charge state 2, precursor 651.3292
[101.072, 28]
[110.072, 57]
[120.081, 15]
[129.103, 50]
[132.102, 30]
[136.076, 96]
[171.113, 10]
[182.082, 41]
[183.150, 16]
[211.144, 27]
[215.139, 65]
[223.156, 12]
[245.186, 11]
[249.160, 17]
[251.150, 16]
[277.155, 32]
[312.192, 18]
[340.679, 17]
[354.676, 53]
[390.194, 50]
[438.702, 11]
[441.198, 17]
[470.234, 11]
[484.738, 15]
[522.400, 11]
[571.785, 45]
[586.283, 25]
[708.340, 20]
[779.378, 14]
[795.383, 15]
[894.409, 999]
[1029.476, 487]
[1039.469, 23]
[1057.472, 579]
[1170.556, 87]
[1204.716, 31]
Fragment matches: b8 at 894.409, b9 at 1057.472, a9 at 1029.476, imm Y at 136.076, b10 at 1170.556, imm H at 110.072, b6++ at 354.676, b7++ at 390.194, internal-YL at 277.155, y1 at 132.102, b9-H2O at 1039.469, b6 at 708.340, internal-YL-CO at 249.160, b7 at 779.378, b8-H2O++ at 438.702, y2 at 245.186, b4 at 470.234
Candidate peptides:
* RPSETHADYLL [0.99]
Chemical formula: C57H88N16O19
Monoisotopic mass: 1300.6412 Da
Share of listed intensity explained: 84%
Source protein: E3 ubiquitin-protein ligase XIAP (XIAP, P98170)
Organism: Homo sapiens
Neutral mass: 1300.644 Da
Order taken from the database: R1-E4, T5-H6

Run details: Sample source (organism): Homo sapiens. The sample: material: ovarian tumor tissue; clinical group: high-grade serous ovarian carcinoma; extract: MHC class I immunoprecipitated peptides (W6/32). Enzyme field: none; sample not digested. MS used: Q Exactive HF.